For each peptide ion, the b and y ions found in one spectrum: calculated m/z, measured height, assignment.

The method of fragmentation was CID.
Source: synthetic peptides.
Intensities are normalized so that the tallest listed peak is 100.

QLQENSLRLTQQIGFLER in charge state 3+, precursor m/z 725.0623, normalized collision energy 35
(242.15; 4) <b2>
(304.16; 5) <y2>
(367.71; 3) <y6++>
(370.21; 1) <b3>
(417.25; 7) <y3>
(431.74; 3) <y7++>
(485.26; 3) <b8++>
(495.77; 5) <y8++>
(499.25; 5) <b4>
(541.80; 5) <b9++>
(546.30; 7) <y9++>
(564.31; 15) <y4>
(592.33; 11) <b10++>
(602.84; 5) <y10++>
(613.29; 3) <b5>
(621.34; 89) <y5>
(656.35; 7) <b11++>
(680.89; 22) <y11++>
(700.33; 10) <b6>
(720.38; 4) <b12++>
(734.42; 30) <y6>
(737.43; 14) <y12++>
(776.93; 25) <b13++>
(780.95; 23) <y13++>
(805.44; 11) <b14++>
(813.41; 5) <b7>
(837.97; 36) <y14++>
(862.48; 26) <y7>
(878.97; 8) <b15++>
(902.49; 37) <y15++>
(935.51; 14) <b16++>
(966.52; 100) <y16++>
(969.51; 5) <b8>
(990.54; 23) <y8>
(1000.03; 10) <b17++>
(1082.60; 1) <b9>
(1091.58; 7) <y9>
(1183.64; 3) <b10>
(1204.67; 4) <y10>
(1311.70; 4) <b11>

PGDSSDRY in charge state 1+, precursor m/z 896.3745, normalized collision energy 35
(338.18; 25) <y2>
(540.24; 3) <y4>
(559.20; 4) <b6>
(627.27; 100) <y5>
(715.30; 15) <b7>
(742.30; 9) <y6>
(799.32; 1) <y7>

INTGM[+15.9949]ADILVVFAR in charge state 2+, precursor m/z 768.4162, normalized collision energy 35
(228.13; 3) <b2>
(246.16; 8) <y2>
(329.18; 7) <b3>
(386.20; 2) <b4>
(393.22; 77) <y3>
(492.29; 100) <y4>
(533.24; 7) <b5>
(575.82; 7) <y10++>
(591.36; 50) <y5>
(604.28; 8) <b6>
(654.85; 70) <y12++>
(704.45; 61) <y6>
(711.87; 22) <y13++>
(719.30; 14) <b7>
(817.53; 31) <y7>
(832.39; 11) <b8>
(932.56; 46) <y8>
(945.47; 12) <b9>
(1003.59; 53) <y9>
(1044.54; 28) <b10>
(1143.61; 30) <b11>
(1150.63; 18) <y10>
(1207.65; 34) <y11>
(1290.68; 9) <b12>
(1308.70; 41) <y12>
(1361.71; 3) <b13>

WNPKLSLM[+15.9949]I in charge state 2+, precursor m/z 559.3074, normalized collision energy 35
(279.14; 5) <y2>
(301.13; 35) <b2>
(392.22; 3) <y3>
(409.25; 3) <y7++>
(466.27; 2) <y8++>
(479.25; 4) <y4>
(493.76; 35) <b8++>
(526.28; 1) <b4>
(592.34; 2) <y5>
(639.36; 2) <b5>
(720.43; 2) <y6>
(726.39; 2) <b6>
(817.49; 100) <y7>
(839.48; 5) <b7>
(931.53; 1) <y8>
(986.51; 3) <b8>

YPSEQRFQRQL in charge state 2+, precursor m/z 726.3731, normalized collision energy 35
(261.12; 3) <b2>
(416.26; 10) <y3>
(477.20; 7) <b4>
(488.28; 100) <y7++>
(544.32; 10) <y4>
(552.80; 7) <y8++>
(596.80; 76) <b9++>
(605.26; 3) <b5>
(644.84; 17) <y10++>
(660.83; 34) <b10++>
(691.39; 34) <y5>
(761.36; 10) <b6>
(908.43; 7) <b7>
(975.55; 7) <y7>
(1036.48; 10) <b8>

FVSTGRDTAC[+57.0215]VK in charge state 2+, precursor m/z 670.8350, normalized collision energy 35
(246.18; 13) <y2>
(247.14; 16) <b2>
(334.18; 2) <b3>
(406.21; 18) <y3>
(425.22; 4) <y7++>
(432.71; 4) <b8++>
(453.73; 5) <y8++>
(468.23; 4) <b9++>
(477.25; 15) <y4>
(504.25; 9) <y9++>
(548.25; 98) <b10++>
(578.30; 87) <y5>
(597.30; 31) <y11++>
(597.78; 4) <b11++>
(648.35; 45) <b6>
(693.32; 11) <y6>
(763.37; 93) <b7>
(849.42; 18) <y7>
(864.42; 13) <b8>
(906.45; 16) <y8>
(935.46; 42) <b9>
(1007.49; 13) <y9>
(1094.53; 65) <y10>
(1095.49; 100) <b10>
(1193.59; 5) <y11>
(1194.56; 75) <b11>

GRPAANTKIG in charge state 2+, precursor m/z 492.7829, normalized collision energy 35
(189.12; 4) <y2>
(214.13; 5) <b2>
(317.22; 3) <y3>
(334.68; 3) <b7++>
(382.22; 3) <b4>
(386.22; 2) <y8++>
(398.72; 10) <b8++>
(418.27; 3) <y4>
(453.26; 6) <b5>
(455.27; 100) <b9++>
(464.27; 15) <y9++>
(532.31; 2) <y5>
(567.30; 10) <b6>
(603.35; 2) <y6>
(668.35; 26) <b7>
(674.38; 1) <y7>
(771.44; 5) <y8>
(796.44; 24) <b8>

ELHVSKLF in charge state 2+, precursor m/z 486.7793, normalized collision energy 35
(166.09; 31) <y1>
(243.13; 44) <b2>
(279.17; 12) <y2>
(283.65; 6) <b5++>
(365.72; 100) <y6++>
(380.19; 19) <b3>
(404.24; 38) <b7++>
(407.27; 6) <y3>
(422.26; 19) <y7++>
(479.26; 12) <b4>
(494.30; 19) <y4>
(593.37; 19) <y5>
(694.39; 12) <b6>
(730.42; 62) <y6>
(807.47; 25) <b7>